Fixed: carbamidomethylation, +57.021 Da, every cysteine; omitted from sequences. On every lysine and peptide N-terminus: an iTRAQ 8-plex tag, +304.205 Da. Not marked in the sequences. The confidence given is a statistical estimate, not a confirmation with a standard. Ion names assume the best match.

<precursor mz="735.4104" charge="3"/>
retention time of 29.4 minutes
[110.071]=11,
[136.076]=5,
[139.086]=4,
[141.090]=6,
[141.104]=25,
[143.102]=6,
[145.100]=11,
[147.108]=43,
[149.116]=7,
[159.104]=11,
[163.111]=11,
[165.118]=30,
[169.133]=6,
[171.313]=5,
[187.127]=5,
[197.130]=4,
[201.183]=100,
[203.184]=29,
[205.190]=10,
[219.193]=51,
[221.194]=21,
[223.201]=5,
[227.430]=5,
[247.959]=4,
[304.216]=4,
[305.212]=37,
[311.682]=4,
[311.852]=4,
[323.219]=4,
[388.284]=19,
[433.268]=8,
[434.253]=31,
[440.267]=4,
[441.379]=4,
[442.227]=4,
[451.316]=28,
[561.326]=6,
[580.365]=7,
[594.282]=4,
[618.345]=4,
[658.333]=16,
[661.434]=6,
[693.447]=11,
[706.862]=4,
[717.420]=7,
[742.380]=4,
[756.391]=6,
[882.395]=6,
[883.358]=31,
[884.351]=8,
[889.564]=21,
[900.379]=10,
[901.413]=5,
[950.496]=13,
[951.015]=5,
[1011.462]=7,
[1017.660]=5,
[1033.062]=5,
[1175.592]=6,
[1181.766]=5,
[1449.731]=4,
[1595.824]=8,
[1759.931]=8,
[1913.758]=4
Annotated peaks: nothing assigned
Rank 1: unidentified
Measured neutral mass: 2203.209 Da

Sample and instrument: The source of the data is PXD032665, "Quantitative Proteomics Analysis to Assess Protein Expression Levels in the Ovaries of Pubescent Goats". This sample is of Capra hircus origin. Conditions of this sample: strain: Anhui white goat; material: ovary; itraq mix: prepubertal and pubertal ovaries. The protease here was trypsin. Mass spectrometer used: Q Exactive HF.